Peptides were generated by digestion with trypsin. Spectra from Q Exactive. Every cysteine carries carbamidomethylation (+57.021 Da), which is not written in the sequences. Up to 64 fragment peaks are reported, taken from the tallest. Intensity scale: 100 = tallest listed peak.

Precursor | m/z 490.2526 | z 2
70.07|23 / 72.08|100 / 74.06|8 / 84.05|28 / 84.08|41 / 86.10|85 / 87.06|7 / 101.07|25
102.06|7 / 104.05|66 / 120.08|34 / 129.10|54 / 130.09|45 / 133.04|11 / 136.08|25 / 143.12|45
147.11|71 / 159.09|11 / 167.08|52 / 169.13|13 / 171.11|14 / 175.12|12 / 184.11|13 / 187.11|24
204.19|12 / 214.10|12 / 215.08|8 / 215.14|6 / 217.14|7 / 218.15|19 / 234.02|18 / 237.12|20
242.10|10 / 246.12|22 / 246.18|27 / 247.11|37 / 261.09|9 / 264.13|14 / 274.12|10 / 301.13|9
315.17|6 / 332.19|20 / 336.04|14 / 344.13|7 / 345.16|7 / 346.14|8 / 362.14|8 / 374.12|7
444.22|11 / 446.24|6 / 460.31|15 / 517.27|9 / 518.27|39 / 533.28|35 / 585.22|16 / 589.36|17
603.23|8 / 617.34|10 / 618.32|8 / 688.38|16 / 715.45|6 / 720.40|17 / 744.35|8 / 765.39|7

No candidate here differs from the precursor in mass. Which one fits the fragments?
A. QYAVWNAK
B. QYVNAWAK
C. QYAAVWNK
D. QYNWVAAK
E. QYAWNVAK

QYAVWNAK, candidate A. Tally of matched b and y ions: 6 for A, 3 for B, 3 for C, 3 for D and 4 for E.

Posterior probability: 99%
Peak identities: imm. V = 72.08 | imm. Q-NH3 = 84.05 | imm. K-NH3 = 84.08 | imm. N = 87.06 | a1 = 101.07 | y1-H2O = 129.10 | y1-NH3 = 130.09 | imm. Y = 136.08 | y1 = 147.11 | imm. W = 159.09 | y2 = 218.15 | a2 = 264.13 | b2-H2O = 274.12 | y3-NH3 = 315.17 | y3 = 332.19 | b3-H2O = 345.16 | b3-NH3 = 346.14 | b4-H2O = 444.22 | y4 = 518.27 | y5 = 617.34 | y6 = 688.38 | b6-H2O = 744.35